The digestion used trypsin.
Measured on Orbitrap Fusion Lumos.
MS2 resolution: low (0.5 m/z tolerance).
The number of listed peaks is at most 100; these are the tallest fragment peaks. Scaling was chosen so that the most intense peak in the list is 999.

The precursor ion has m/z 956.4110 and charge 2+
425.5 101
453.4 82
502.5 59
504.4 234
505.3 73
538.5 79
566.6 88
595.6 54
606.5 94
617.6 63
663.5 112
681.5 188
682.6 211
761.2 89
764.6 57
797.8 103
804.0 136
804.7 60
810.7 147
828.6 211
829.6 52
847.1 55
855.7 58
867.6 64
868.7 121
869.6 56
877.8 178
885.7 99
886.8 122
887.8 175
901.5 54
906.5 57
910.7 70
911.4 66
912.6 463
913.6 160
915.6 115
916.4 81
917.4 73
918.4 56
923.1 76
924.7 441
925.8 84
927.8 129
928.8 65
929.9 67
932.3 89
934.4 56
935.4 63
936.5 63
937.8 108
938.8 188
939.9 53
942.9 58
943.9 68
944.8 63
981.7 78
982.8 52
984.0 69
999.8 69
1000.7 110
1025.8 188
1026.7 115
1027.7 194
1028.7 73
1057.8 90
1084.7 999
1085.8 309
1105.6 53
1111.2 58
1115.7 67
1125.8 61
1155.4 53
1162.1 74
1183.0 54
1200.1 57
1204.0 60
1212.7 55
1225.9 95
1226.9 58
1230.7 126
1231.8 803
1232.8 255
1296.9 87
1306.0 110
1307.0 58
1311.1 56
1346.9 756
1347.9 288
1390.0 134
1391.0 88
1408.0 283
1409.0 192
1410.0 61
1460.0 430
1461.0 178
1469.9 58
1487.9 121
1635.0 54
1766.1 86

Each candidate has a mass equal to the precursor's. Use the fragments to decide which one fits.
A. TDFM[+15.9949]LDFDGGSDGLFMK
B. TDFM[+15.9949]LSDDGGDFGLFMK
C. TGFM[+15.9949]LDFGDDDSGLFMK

C, namely TGFM[+15.9949]LDFGDDDSGLFMK. b and y ions with a match: 11 for A, 6 for B and 24 for C.

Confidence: near certain
Peak annotations:
1084.7  y10+
1231.8  y11+
1346.9  y12+
912.6  y8+
1460.0  y13+
1085.8  y10+ isotope
1347.9  y12+ isotope
1232.8  y11+ isotope
828.6  b7+
682.6  y6+
1027.7  y9+
681.5  b6+
877.8  y15++
1461.0  y13+ isotope
913.6  y8+ isotope
810.7  b7-H2O+
1230.7  b11+
1487.9  b14+
663.5  b6-H2O+
1000.7  b9+
797.8  y7+
425.5  y3+
885.7  b8+
566.6  b5+
453.4  b4+
1028.7  y9+ isotope
1115.7  b10+
867.6  b8-H2O+
1469.9  b14-H2O+
1212.7  b11-H2O+
595.6  y5+
1635.0  b15+
829.6  b7+ isotope